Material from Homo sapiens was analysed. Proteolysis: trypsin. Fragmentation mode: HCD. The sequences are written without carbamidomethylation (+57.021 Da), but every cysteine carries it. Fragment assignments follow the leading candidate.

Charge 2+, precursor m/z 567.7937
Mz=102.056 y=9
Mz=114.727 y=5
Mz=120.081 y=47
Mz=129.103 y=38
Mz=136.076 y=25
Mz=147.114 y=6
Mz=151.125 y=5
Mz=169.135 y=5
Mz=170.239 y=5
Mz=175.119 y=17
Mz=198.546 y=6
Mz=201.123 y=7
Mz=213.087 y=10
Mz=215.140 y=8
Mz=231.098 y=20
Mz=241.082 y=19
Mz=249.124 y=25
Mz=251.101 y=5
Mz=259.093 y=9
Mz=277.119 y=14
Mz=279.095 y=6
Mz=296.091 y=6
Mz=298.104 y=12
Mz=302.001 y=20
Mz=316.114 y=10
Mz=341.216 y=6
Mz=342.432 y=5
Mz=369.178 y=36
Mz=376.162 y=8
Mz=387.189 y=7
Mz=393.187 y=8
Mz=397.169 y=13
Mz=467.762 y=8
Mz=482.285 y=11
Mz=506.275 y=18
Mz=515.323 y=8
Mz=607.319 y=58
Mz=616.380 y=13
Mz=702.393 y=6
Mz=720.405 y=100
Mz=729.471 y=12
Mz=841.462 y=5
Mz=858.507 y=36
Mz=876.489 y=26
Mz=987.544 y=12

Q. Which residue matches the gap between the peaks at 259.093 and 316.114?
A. A gap of 57.021 fits glycine (G), residue mass 57.021.

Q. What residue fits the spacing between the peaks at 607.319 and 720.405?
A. The two peaks differ by 113.086; this matches leucine or isoleucine (L/I), residue mass 113.084.

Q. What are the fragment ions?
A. 175.119: y1 +R, 393.187: y2 +W[Dioxidation], 506.275: y3 +L, 607.319: y4 +T, 720.405: y5 +L, 876.489: y7 +GV, 259.093: b2 +EE, 316.114: b3 +G, 376.162: y2-NH3, 702.393: y5-H2O, 987.544: y8-H2O, 241.082: b2-H2O, 298.104: b3-H2O, 397.169: b4-H2O, 102.056: a1, 231.098: a2, 215.140: internal LT

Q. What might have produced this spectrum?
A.
- EEGVLTLW[Dioxidation]R, probability 0.90

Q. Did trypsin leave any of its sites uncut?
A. No missed cleavages.

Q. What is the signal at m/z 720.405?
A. m/z 720.405 corresponds to y5, i.e. the last 5 residues (LTLWR), charge 1+.

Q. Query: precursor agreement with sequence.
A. With a calculated m/z of 567.7931, the error comes to +1.0 ppm.